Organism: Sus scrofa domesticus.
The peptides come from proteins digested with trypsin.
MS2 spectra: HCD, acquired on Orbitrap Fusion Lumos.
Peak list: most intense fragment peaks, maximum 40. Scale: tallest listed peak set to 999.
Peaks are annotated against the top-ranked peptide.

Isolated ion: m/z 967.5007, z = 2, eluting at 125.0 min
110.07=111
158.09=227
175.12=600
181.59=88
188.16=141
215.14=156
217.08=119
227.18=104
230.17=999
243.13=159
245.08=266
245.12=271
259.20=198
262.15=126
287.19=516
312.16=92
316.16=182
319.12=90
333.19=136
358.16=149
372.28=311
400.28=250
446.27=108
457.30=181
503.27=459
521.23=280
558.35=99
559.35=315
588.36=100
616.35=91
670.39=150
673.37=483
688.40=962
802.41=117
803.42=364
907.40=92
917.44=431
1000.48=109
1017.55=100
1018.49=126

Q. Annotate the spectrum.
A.
| m/z | ion |
|---|---|
| 175.12 | y1 +R |
| 262.15 | y2 +S |
| 333.19 | y3 +A |
| 446.27 | y4 +L |
| 559.35 | y5 +I |
| 688.40 | y6 +E |
| 803.42 | y7 +N(deam) |
| 1017.55 | y9 +TL |
| 287.19 | b1 +(tmt)-G |
| 400.28 | b2 +L |
| 457.30 | b3 +G |
| 558.35 | b4 +T |
| 673.37 | b5 +D |
| 802.41 | b6 +E |
| 917.44 | b7 +D |
| 1018.49 | b8 +T |
| 158.09 | y1-17 |
| 245.12 | y2-17 |
| 316.16 | y3-17 |
| 670.39 | y6-18 |
| 1000.48 | b8-18 |
| 259.20 | a1 |
| 372.28 | a2 |
| 215.14 | int TL |
| 217.08 | int TD |
| 227.18 | int IL |
| 243.13 | int EI |
| 245.08 | int DE |
| 358.16 | int LN(deam)E |
| 230.17 | tag ion |

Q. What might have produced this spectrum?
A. (tmt)-GLGTDEDTLN(deam)EILASR (99%)